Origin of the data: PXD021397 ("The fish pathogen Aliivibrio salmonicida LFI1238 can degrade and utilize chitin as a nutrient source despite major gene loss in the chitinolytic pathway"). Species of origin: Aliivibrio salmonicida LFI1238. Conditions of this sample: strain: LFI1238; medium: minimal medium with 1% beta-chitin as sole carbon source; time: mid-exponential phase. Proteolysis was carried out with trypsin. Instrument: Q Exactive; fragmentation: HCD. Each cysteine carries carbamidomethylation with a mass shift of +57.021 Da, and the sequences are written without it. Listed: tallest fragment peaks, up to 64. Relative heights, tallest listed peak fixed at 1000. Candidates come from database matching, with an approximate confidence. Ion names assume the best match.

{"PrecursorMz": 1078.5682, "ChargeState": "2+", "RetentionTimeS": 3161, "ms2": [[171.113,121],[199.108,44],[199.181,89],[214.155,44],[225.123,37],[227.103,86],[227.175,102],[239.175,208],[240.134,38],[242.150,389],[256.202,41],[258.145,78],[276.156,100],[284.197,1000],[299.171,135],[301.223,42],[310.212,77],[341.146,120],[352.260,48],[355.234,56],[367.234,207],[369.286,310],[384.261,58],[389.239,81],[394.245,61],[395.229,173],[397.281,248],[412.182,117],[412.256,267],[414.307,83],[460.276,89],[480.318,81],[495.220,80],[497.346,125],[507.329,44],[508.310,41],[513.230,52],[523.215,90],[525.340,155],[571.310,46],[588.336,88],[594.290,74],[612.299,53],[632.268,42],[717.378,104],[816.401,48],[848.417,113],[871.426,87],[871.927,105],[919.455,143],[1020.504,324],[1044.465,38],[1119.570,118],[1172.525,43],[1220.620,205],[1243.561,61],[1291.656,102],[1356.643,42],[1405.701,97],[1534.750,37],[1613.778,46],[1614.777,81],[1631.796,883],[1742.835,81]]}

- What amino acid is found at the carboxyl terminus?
  K, lysine.

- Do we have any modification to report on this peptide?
  Modifications to report: none.

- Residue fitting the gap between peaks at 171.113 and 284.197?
  Peak-to-peak difference 113.084; matches leucine or isoleucine (L/I), residue mass 113.084.

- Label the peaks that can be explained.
  m/z 276.156: y2 +EK
m/z 389.239: y3 +I
m/z 460.276: y4 +A
m/z 588.336: y5 +Q
m/z 717.378: y6 +E
m/z 848.417: y7 +M
m/z 919.455: y8 +A
m/z 1020.504: y9 +T
m/z 1119.570: y10 +V
m/z 1220.620: y11 +T
m/z 1291.656: y12 +A
m/z 1405.701: y13 +N
m/z 1534.750: y14 +E
m/z 1631.796: y15 +P
m/z 816.401: y15^2+
m/z 171.113: b2 +LG
m/z 284.197: b3 +L
m/z 397.281: b4 +L
m/z 525.340: b5 +Q
m/z 258.145: y2-H2O
m/z 571.310: y5-NH3
m/z 1613.778: y15-H2O
m/z 1614.777: y15-NH3
m/z 1742.835: y16-NH3
m/z 871.426: y16-H2O^2+
m/z 507.329: b5-H2O
m/z 508.310: b5-NH3
m/z 256.202: a3
m/z 369.286: a4
m/z 497.346: a5
m/z 199.108: int(PE-CO)
m/z 199.181: int(LL-CO)
m/z 214.155: int(LQ-CO)
m/z 227.103: int(PE)
m/z 227.175: int(LL)
m/z 242.150: int(LQ)
m/z 341.146: int(PEN)
m/z 355.234: int(LLQ)
m/z 412.182: int(PENA)
m/z 412.256: int(GLLQ)
m/z 513.230: int(PENAT)
m/z 612.299: int(PENATV)
m/z 871.927: y16-H2O^2+ M+1

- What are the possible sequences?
  * LGLLQPENATVTAMEQAIEK (0.99)

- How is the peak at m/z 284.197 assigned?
  The peak at m/z 284.197 belongs to b3, i.e. the first 3 residues (LGL), charge 1+.

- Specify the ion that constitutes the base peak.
  The signal at m/z 284.197 corresponds to b3, namely the first 3 residues (LGL), charge 1+.

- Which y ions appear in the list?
  y2, y3, y4, y5, y6, y7, y8, y9, y10, y11, y12, y13, y14 and y15.